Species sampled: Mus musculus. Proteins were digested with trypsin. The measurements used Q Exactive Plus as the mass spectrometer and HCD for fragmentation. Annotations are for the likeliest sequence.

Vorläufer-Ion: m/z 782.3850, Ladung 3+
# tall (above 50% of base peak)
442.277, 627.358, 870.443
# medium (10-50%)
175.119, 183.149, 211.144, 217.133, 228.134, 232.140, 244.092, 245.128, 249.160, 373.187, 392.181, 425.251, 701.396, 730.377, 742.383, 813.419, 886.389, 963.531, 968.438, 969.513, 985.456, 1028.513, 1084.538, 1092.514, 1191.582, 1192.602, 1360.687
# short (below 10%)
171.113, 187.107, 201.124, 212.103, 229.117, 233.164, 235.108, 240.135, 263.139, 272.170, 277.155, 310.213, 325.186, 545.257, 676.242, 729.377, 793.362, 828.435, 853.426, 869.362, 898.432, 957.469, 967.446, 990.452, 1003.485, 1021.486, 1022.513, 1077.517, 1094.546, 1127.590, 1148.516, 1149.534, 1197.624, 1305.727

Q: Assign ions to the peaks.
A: 171.113 LG internal, 175.119 y(1), 183.149 PL-CO internal, 201.124 LD-CO internal, 211.144 PL internal, 212.103 NP internal, 228.134 VGA internal, 229.117 LD internal, 232.140 y(2), 244.092 b(3), 263.139 VY internal, 277.155 y(5)-NH3++, 310.213 PLV internal, 325.186 NPL internal, 392.181 YLD internal, 425.251 y(4)-NH3, 442.277 y(4), 627.358 y(6), 730.377 y(14)++, 742.383 y(7), 813.419 y(8), 869.362 b(10)-NH3, 870.443 y(9), 886.389 b(10), 957.469 a(11), 967.446 b(11)-H2O, 968.438 b(11)-NH3, 969.513 y(10), 985.456 b(11), 1084.538 y(11), 1148.516 b(12), 1197.624 y(12), 1360.687 y(13)

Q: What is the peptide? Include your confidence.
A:
  GAN[Deamidated]SSSGNPLVYLDVGADGQPLGR, 85%
  GANSSSGN[Deamidated]PLVYLDVGADGQPLGR, 10%
Localization is not certain.

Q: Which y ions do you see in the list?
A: y1, y2, y4, y6, y7, y8, y9, y10, y11, y12, y13 and y14.

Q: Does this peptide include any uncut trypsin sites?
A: The peptide contains none.

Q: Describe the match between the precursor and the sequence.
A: The deviation from the calculated m/z of 782.3838 is +1.6 ppm.